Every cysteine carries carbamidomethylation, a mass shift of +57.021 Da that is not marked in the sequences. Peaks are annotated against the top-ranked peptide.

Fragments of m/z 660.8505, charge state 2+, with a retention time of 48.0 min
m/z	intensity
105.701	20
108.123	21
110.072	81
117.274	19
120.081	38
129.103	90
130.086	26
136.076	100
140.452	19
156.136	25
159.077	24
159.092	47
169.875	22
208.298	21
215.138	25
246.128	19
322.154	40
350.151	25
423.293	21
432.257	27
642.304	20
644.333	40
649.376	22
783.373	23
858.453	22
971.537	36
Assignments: 136.08 [Y immonium], 159.09 [W immonium], 322.15 [a2], 350.15 [b2], 432.26 [y3], 644.33 [y5], 858.45 [y7], 971.54 [y8]
Best match: WYITLPDKER
Confidence in the match: 90%
Close rivals: -
Modified residues: none
Calculated mass: 1319.6874 Da
Precursor error: -0.7 ppm
Precursor neutral mass: 1319.686 Da

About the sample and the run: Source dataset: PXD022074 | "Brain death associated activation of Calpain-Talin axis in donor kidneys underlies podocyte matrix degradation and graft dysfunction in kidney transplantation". Taxon: Homo sapiens. Sample details: run type: fraction series; material: kidney cortex biopsy, pooled; fraction: gel slice 22. Proteins were proteolysed with trypsin. Mass spectrometer used: Q Exactive HF.